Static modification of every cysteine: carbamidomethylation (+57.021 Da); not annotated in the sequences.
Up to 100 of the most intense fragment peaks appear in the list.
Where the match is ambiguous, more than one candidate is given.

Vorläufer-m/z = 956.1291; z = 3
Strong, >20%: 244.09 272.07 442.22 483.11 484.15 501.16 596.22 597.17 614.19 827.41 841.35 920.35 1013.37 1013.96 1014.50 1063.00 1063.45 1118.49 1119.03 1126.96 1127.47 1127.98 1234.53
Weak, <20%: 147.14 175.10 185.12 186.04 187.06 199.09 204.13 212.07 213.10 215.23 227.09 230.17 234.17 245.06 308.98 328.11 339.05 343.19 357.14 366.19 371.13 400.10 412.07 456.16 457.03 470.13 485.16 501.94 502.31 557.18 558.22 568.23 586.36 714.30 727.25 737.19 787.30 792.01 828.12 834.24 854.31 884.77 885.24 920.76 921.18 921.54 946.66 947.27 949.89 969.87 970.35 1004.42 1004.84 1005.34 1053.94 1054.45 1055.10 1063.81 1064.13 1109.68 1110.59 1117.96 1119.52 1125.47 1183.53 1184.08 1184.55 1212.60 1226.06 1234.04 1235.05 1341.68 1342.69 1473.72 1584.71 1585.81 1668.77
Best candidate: (-17.03)-QCQTLQVSVADAEQRGENALKDAHSK, 0.99
Modified residues: cyclisation to pyroglutamate on the N-terminus | Formula: C117H192N38O44S | Intensity explained: 42% | Bond coverage: 18 of 25 | Protein's organism: Homo sapiens | Order not shown by the fragments: Q1-C2, Q14-L20
Peak identities: y1+ at 147.14, y2+ at 234.17, a2+ at 244.09, b2+ at 272.07, y6++ at 343.19, y3+ at 371.13, b3+ at 400.10, y4+ at 442.22, b4-H2O+ at 483.11, b4-H2O+ isotope at 484.15, b4+ at 501.16, y5+ at 557.18, b5-H2O+ at 596.22, b5+ at 614.19, a6+ at 714.30, y13++ at 727.25, y14++ at 792.01, y15++ at 827.41, b7+ at 841.35, y16++ at 885.24, y17++ at 920.35, y18++ at 969.87, y19++ at 1013.96, y20++ at 1063.45, y21++ at 1126.96, y22++ at 1184.08, y23++ at 1234.04

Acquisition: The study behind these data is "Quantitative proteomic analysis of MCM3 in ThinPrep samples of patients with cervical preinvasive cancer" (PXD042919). The sample comes from Homo sapiens. Conditions of this sample: material: cervical cytology cells (ThinPrep liquid-based sample); method: Orbitrap Fusion Lumos, DDA. Proteolysis: trypsin. Fragments were measured at unit resolution, so match them within 0.5 m/z.